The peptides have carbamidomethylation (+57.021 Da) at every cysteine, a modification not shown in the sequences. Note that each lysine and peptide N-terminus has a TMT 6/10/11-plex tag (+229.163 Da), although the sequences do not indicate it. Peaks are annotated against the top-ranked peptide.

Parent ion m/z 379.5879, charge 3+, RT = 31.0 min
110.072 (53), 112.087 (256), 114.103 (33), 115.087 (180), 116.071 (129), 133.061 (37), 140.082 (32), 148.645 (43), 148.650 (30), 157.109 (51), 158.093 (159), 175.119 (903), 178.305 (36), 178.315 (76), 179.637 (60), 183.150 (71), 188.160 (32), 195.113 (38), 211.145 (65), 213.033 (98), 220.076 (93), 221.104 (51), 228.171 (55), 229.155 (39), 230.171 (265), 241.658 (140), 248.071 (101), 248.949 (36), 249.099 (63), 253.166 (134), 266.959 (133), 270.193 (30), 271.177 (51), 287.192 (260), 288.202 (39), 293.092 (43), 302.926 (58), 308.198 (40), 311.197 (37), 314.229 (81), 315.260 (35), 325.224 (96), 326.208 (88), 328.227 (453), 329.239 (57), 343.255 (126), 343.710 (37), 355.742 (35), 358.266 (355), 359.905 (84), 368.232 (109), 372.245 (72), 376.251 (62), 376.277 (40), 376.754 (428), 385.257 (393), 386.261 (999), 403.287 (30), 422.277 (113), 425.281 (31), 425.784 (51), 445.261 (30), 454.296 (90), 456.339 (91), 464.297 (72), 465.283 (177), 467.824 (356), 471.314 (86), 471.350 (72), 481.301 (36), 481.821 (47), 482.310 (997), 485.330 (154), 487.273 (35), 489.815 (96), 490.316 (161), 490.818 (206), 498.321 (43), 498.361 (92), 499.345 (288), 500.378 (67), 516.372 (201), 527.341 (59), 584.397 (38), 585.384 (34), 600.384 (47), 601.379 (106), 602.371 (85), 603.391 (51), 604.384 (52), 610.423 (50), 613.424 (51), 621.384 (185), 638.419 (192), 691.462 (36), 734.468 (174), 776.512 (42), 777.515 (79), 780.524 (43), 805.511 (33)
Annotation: {"175.119": "y1 +R", "288.202": "y2 +L", "385.257": "y3 +P", "482.310": "y4 +P", "241.658": "y4 2+", "376.251": "y6 2+ +IR", "425.784": "y7 2+ +V", "287.192": "b1 +G", "386.261": "b2 +V", "499.345": "b3 +I", "328.227": "b4 2+ +R", "376.754": "b5 2+ +P", "425.281": "b6 2+ +P", "481.821": "b7 2+ +L", "157.109": "y1-H2O", "158.093": "y1-NH3", "270.193": "y2-H2O", "271.177": "y2-NH3", "368.232": "y3-NH3", "464.297": "y4-H2O", "465.283": "y4-NH3", "621.384": "y5-NH3", "311.197": "y5-NH3 2+", "734.468": "y6-NH3", "358.266": "a2", "471.350": "a3", "183.150": "PL-CO internal", "195.113": "PP internal", "211.145": "PL internal", "308.198": "PPL internal", "112.087": "immonium R-NH3", "230.171": "whole tag"}
Peptide candidates:
  GVIRPPLR (0.99)
Modifications: only the fixed ones
Molecular formula: C49[13C]4H94N15[15N]O11
Precursor error: +2.3 ppm
Matched intensity: 58%
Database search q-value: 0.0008
Measured neutral mass: 1135.742 Da
Termini: one end was not made by the enzyme
Stretches of unproven order: none

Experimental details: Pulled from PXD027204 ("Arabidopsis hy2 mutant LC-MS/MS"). Source species: Arabidopsis thaliana. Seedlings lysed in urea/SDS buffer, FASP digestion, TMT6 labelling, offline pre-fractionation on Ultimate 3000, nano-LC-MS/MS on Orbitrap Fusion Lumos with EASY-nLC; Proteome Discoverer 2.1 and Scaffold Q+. Recorded for this sample: strain: Col-4; material: seedlings; genotype: wild type; medium: half-strength Murashige and Skoog, 1% sucrose, agar; fraction: 5. Digestion enzyme: trypsin. The fragmentation method was HCD, and the measurements were made on Orbitrap Fusion Lumos.